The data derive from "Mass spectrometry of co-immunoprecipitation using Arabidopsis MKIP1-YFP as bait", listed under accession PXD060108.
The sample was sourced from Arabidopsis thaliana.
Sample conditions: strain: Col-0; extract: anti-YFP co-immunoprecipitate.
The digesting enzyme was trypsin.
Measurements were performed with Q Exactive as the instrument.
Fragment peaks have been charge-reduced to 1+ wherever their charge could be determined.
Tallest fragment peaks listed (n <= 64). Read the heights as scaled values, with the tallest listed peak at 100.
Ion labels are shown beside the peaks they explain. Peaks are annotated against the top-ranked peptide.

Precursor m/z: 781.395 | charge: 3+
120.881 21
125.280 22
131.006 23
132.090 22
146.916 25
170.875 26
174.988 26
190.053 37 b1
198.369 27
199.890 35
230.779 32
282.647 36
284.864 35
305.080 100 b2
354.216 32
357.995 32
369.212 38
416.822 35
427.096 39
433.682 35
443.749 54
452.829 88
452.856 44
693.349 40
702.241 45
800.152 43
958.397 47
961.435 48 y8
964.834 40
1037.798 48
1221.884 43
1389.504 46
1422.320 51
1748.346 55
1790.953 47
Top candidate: (ac)-M(ox)DLPSLALIVGAAAFSPNPDER
Match confidence: uncertain, 60%
Measured neutral mass: 2341.163 Da